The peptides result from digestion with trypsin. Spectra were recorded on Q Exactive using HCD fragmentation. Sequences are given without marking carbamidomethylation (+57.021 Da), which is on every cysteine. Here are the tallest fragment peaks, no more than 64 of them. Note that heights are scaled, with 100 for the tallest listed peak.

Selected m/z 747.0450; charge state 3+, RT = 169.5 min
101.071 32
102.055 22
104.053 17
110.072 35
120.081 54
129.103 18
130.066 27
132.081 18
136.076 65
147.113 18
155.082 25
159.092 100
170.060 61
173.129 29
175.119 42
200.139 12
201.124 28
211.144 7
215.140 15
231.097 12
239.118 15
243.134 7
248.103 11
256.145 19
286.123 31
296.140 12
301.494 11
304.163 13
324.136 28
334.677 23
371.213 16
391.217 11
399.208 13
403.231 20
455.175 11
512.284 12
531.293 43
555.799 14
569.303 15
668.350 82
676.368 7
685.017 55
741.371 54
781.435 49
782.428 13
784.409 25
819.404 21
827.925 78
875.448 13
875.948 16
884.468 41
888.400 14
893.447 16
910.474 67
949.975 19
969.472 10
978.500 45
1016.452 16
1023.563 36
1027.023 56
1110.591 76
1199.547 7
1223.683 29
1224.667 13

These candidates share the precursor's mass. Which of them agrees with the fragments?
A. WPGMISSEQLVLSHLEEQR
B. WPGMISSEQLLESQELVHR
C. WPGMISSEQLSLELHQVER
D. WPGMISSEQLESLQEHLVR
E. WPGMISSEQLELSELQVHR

The answer is WPGMISSEQLSLELHQVER, option C. Matching b and y ions: 13 for A, 15 for B, 22 for C, 15 for D and 15 for E.

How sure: 99%
Interpreted peaks: 175.119 = y1, 304.163 = y2, 403.231 = y3, 531.293 = y4, 668.350 = y5, 334.677 = y5++, 781.435 = y6, 391.217 = y6++, 910.474 = y7, 1023.563 = y8, 512.284 = y8++, 1110.591 = y9, 555.799 = y9++, 1223.683 = y10, 676.368 = y11++, 784.409 = y13++, 827.925 = y14++, 884.468 = y15++, 978.500 = y17++, 1027.023 = y18++, 685.017 = y18+++, 888.400 = b8, 1016.452 = b9, 893.447 = y7-NH3, 819.404 = y14-NH3++, 875.948 = y15-NH3++, 1199.547 = b11-NH3, 256.145 = a2, 741.371 = prec-NH3+++, 155.082 = int(PG), 173.129 = int(IS-CO), 201.124 = int(IS), 215.140 = int(LE-CO), 243.134 = int(LE), 286.123 = int(PGM), 399.208 = int(PGMI), 101.071 = immonium Q, 102.055 = immonium E, 104.053 = immonium M, 110.072 = immonium H, 159.092 = immonium W